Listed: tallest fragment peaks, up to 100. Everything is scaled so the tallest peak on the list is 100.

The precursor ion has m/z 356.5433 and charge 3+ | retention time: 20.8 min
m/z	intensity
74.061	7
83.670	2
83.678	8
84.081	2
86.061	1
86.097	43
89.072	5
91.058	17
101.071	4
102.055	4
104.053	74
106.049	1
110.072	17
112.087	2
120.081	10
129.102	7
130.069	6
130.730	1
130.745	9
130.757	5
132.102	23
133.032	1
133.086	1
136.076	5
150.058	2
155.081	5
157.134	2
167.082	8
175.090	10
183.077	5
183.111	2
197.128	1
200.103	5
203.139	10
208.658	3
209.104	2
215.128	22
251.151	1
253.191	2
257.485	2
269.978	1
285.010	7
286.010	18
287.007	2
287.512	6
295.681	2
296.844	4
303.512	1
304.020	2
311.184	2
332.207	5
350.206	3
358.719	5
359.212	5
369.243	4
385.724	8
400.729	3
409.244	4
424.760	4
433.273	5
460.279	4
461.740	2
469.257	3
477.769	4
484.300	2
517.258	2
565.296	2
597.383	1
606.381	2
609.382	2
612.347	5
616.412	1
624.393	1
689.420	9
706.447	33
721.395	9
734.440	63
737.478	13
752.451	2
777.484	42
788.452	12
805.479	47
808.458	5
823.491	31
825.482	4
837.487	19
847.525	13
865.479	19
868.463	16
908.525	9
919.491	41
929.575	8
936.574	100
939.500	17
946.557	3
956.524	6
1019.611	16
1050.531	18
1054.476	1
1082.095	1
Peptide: MAQKRIHAL
Conf.: confident, 99%
Mods: none; Elemental formula: C46H82N16O11S; Mass error: +1.0 ppm; Bond coverage: 6 of 8; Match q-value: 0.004; Protein match: Regulator of G-protein signaling 5 (RGS5, O15539); Location: 153-161; Measured neutral mass: 1066.608 Da; Residues the ladder does not order: R5-H7
Labelled peaks: 84.081 Imm-K-NH3; 86.097 Imm-L/I; 101.071 Imm-Q; 104.053 Imm-M; 110.072 Imm-H; 112.087 Imm-R-NH3; 132.102 y(1); 175.090 a(2); 203.139 y(2); 369.243 y(6)²⁺; 424.760 y(7)-NH3²⁺; 433.273 y(7)²⁺; 460.279 y(8)-NH3²⁺; 484.300 AQKR internal; 609.382 y(5); 737.478 y(6); 837.487 a(7); 865.479 b(7); 919.491 b(8)-NH3; 936.574 y(8)

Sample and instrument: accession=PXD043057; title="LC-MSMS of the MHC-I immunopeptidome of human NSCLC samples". The sample derives from Homo sapiens. The sample: material: lung tumor tissue; clinical group: non-small cell lung carcinoma; extract: MHC class I immunoprecipitation (W6/32), eluted peptides. Which protease was used? None; the peptides were measured undigested. The instrument used was orbitrap.